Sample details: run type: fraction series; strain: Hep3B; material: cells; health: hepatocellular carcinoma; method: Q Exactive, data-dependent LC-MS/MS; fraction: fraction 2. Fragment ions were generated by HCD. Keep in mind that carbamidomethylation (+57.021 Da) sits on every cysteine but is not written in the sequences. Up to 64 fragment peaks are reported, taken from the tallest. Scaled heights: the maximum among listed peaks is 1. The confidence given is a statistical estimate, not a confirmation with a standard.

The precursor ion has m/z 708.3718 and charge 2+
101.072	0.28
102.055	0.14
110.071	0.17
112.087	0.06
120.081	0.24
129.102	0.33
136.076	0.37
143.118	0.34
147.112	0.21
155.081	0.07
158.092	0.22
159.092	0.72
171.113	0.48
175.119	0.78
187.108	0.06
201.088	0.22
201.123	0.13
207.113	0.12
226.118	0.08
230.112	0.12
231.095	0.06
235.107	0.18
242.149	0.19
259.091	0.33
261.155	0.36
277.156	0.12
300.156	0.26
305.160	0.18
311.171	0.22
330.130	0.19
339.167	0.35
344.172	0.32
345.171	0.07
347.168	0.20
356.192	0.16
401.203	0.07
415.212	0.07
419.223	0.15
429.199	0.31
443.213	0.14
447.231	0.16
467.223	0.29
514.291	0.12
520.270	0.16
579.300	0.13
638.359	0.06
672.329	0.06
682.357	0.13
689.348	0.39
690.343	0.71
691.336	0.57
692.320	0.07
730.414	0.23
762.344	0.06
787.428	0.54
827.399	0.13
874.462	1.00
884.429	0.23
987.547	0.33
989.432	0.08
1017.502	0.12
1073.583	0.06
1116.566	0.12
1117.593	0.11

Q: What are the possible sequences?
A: VAEEISGPLTSANK (confidence 99%)

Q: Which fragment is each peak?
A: 147.11 (y1) | 261.16 (y2) | 419.22 (y4) | 520.27 (y5) | 730.41 (y7) | 787.43 (y8) | 874.46 (y9) | 987.55 (y10) | 171.11 (b2) | 300.16 (b3) | 429.20 (b4) | 129.10 (y1-H2O) | 143.12 (a2) | 401.20 (a4) | 330.13 (internal-AEE) | 443.21 (internal-AEEI) | 102.06 (Imm-E)

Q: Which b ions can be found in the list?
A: b2, b3 and b4.

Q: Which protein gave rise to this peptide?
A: Flotillin-1 (FLOT1, O75955), residues 364 to 377.

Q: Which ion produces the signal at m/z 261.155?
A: m/z 261.155: y2, the last 2 residues (NK), charge 1+.